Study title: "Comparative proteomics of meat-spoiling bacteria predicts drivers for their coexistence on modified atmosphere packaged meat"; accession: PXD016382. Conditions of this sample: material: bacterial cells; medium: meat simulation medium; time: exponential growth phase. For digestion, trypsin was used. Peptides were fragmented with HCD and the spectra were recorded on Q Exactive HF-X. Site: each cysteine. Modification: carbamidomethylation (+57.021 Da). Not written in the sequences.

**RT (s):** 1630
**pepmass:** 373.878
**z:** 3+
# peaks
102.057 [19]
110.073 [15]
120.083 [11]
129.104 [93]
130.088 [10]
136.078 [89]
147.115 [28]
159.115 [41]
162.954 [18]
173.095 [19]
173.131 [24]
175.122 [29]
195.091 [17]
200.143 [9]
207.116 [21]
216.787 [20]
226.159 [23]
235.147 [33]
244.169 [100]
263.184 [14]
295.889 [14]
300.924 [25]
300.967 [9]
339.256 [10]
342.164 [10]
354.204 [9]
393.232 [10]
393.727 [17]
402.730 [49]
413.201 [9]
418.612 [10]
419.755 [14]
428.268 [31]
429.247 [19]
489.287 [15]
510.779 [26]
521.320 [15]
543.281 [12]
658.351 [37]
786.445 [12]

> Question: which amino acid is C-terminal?
Lysine, i.e. K.

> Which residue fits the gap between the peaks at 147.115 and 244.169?
Gap 97.054: proline (P), residue mass 97.053.

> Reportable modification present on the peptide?
Negative.

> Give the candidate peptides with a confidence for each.
VYAKADEVPK, probability 99%

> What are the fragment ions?
m/z 102.06: E immonium
m/z 129.10: y1-H2O+
m/z 130.09: y1-NH3+
m/z 136.08: Y immonium
m/z 147.12: y1+
m/z 226.16: y2-H2O+
m/z 235.15: a2+
m/z 244.17: y2+
m/z 393.73: y7++
m/z 429.25: y8++
m/z 510.78: y9++
m/z 658.35: y6+
m/z 786.45: y7+

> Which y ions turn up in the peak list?
y1, y2, y6, y7, y8 and y9.